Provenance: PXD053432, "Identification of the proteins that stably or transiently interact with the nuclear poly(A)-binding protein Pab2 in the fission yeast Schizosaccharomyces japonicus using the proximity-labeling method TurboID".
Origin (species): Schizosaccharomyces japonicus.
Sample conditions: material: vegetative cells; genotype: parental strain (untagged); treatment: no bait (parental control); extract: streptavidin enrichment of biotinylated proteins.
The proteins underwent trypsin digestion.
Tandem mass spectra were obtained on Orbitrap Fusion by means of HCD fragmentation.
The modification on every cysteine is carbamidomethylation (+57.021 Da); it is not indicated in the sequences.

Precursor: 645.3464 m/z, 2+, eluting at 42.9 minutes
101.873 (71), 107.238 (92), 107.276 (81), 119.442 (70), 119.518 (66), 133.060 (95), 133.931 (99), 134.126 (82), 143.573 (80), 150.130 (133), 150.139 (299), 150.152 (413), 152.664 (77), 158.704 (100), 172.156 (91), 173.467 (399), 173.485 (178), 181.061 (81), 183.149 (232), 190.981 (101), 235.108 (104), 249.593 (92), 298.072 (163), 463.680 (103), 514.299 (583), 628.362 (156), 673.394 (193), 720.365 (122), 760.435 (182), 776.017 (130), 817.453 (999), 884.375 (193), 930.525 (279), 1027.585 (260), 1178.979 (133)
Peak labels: 673.394 y6 | 760.435 y7 +S | 817.453 y8 +G | 930.525 y9 +I | 1027.585 y10 +P | 514.299 y10^2 | 235.108 a2
Match: DFPIGSTQLGVR
Assignment confidence: 90%
Alternative assignments: none close
PTMs: none
Chemical formula: C57H92N16O18
Calculated monoisotopic mass: 1288.6776 Da
Mass error: +0.5 ppm
Matched intensity: 40%
Bonds covered: 5 of 11
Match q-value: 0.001
Measured neutral mass: 1288.678 Da
Order not fixed by the main ion series: D1-F2, T7-R12